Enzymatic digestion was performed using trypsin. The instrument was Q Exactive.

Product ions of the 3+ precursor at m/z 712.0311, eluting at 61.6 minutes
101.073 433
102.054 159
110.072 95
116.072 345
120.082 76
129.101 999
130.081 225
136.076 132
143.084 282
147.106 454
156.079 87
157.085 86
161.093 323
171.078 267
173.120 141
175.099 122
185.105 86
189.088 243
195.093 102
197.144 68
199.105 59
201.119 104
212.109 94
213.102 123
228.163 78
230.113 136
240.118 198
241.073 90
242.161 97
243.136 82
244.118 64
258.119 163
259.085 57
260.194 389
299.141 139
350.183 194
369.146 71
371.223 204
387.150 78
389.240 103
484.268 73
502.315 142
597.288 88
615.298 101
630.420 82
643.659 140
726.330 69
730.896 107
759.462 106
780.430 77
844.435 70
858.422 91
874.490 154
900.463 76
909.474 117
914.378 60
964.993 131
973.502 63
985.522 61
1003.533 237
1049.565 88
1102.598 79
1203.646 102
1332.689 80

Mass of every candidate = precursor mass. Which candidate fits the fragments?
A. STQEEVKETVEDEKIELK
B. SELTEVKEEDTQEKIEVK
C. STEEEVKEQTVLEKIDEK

STQEEVKETVEDEKIELK (A).

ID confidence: 0.99
Labelled peaks:
m/z 102.054: imm(E)
m/z 129.101: y1-H2O
m/z 161.093: a2
m/z 171.078: b2-H2O
m/z 189.088: b2
m/z 260.194: y2
m/z 387.150: int(QEE)
m/z 389.240: y3
m/z 630.420: y5
m/z 730.896: y12^2+
m/z 759.462: y6
m/z 780.430: y13^2+
m/z 874.490: y7
m/z 900.463: y15-H2O^2+
m/z 909.474: y15^2+
m/z 964.993: y16-NH3^2+
m/z 973.502: y16^2+
m/z 985.522: y8-H2O
m/z 1003.533: y8
m/z 1102.598: y9
m/z 1203.646: y10
m/z 1332.689: y11